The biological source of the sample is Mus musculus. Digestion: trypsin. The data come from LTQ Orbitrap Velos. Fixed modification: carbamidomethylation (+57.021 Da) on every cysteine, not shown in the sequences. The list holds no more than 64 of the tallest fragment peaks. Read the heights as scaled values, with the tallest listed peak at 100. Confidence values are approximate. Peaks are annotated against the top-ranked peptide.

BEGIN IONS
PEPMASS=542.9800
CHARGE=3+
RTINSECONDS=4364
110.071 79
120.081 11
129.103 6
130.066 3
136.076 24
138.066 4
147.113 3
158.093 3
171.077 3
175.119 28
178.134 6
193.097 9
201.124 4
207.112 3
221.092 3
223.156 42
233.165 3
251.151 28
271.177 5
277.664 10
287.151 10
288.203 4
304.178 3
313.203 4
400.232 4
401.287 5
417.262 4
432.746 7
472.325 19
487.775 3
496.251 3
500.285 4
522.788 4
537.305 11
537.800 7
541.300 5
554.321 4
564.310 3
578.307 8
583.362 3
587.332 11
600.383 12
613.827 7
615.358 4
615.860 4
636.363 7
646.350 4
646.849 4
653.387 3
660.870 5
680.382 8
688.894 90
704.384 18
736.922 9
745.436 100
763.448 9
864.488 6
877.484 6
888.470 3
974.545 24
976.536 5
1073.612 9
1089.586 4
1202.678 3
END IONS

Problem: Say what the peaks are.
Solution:
* 110.071 = imm. H
* 120.081 = imm. F
* 136.076 = imm. Y
* 158.093 = y1-NH3
* 175.119 = y1
* 223.156 = a2
* 251.151 = b2
* 271.177 = y2-NH3
* 277.664 = b4 2+
* 288.203 = y2
* 304.178 = internal FR
* 401.287 = y3
* 417.262 = internal LFR
* 432.746 = b7 2+
* 472.325 = y4
* 487.775 = y8 2+
* 537.305 = y9 2+
* 554.321 = b4
* 578.307 = b9 2+
* 583.362 = y5-NH3
* 600.383 = y5
* 613.827 = b10 2+
* 615.358 = y10 2+
* 615.860 = y10 2+ M+1
* 636.363 = b5-NH3
* 653.387 = b5
* 680.382 = y11-NH3 2+
* 688.894 = y11 2+
* 736.922 = y12-NH3 2+
* 745.436 = y12 2+
* 763.448 = y6
* 864.488 = b7
* 877.484 = y7
* 974.545 = y8
* 1073.612 = y9

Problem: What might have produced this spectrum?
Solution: HLFRVPNYQALLR
Chance of being right: 99%

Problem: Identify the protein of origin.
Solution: Collagen alpha-1(VI) chain (Col6a1, Q04857), residues 999 to 1011.

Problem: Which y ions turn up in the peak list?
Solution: y1, y2, y3, y4, y5, y6, y7, y8, y9, y10, y11 and y12.